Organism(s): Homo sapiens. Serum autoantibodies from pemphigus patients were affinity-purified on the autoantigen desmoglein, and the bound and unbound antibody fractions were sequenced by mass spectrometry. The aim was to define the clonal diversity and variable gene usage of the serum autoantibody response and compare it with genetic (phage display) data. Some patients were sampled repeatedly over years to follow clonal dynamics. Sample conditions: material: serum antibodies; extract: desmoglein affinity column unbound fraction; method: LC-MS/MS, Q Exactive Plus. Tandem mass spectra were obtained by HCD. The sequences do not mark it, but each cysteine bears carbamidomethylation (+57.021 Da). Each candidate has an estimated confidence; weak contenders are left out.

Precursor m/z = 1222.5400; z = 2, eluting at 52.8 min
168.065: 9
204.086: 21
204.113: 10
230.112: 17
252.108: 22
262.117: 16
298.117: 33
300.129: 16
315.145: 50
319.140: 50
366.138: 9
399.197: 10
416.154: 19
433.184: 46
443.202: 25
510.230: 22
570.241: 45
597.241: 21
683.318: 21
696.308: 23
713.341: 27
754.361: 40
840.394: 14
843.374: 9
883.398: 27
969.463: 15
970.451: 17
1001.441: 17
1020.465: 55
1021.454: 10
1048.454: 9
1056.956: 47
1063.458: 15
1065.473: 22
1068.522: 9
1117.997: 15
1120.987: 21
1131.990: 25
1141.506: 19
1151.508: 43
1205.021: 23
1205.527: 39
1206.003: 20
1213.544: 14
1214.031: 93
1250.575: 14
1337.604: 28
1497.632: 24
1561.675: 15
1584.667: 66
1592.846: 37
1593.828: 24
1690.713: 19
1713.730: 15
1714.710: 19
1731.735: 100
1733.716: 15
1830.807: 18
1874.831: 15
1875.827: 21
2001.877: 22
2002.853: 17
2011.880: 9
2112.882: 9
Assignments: int. HN 252.108, b2-NH3 298.117, int. QGN 300.129, b2 315.145, y2 319.140, int. QGNV 399.197, y3-NH3 416.154, y3 433.184, b3 443.202, y4 570.241, b5-NH3 597.241, y5 683.318, b6-NH3 696.308, b6 713.341, y6 754.361, b7-NH3 843.374, y7 883.398, y17++ 1001.441, y8 1020.465, y18-NH3++ 1056.956, b18++ 1063.458, y18++ 1065.473, y19-NH3++ 1120.987, b19++ 1131.990, y9 1151.508, precursor-H2O++ 1213.544, precursor-NH3++ 1214.031, y10 1250.575, y11 1337.604, y12 1497.632, b13 1561.675, y13 1584.667, b14 1690.713, y14-H2O 1713.730, y14-NH3 1714.710, y14 1731.735, y15 1830.807, b16 1874.831, b16 13C 1875.827, y17 2001.877, b17 2011.880, y18-NH3 2112.882
Matches:
1) WQQGNVFSCSVMHEALHNHY (confidence 0.99)
Modified residues: only the fixed ones; Chemical formula: C107H150N32O31S2; Theoretical neutral mass: 2443.0586 Da; Precursor mass error: +2.8 ppm; Bond coverage: 17 of 19; Measured neutral mass: 2443.065 Da